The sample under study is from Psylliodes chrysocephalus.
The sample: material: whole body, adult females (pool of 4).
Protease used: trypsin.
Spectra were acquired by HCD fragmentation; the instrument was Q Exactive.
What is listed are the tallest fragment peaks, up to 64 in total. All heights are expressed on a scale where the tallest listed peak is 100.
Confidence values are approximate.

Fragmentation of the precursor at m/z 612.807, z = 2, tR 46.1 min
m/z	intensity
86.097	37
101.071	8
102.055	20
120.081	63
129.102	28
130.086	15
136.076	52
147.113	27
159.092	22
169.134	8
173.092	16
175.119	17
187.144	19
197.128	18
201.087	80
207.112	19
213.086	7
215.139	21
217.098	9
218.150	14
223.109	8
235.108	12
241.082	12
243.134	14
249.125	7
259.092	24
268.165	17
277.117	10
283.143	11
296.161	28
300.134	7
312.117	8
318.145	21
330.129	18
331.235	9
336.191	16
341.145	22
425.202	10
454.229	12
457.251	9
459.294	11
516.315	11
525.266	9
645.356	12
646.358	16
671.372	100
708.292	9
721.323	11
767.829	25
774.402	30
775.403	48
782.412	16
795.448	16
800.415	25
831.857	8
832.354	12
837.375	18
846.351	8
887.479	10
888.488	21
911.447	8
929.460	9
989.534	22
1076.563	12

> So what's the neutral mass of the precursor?
Subtract 1.00728 from the m/z and multiply the result by 2: 1223.599 Da.

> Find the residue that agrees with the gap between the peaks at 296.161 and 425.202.
The match is glutamate (E): gap 129.041, residue mass 129.043.

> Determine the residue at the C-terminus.
Lysine [K].

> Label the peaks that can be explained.
y1 (147.113); y2 (218.150); y3 (331.235); y4 (459.294); y6 (671.372); y6^2+ (336.191); y7 (800.415); y8 (929.460); b3 (296.161); b4 (425.202); y1-H2O (129.102); y1-NH3 (130.086); y7-H2O (782.412); y8-H2O (911.447); b2-H2O (207.112); a2 (197.128); a3 (268.165); internal-AEE-H2O (312.117); internal-AEE (330.129); internal-PDQ (341.145); internal-PDQL (454.229); internal-PDQLA (525.266); imm(L/I) (86.097); imm(Q) (101.071); imm(E) (102.055)

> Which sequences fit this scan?
1. [-17.0265]-QLAEEPDQLAK, probability 0.99

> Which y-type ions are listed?
y1, y2, y3, y4, y6, y7 and y8.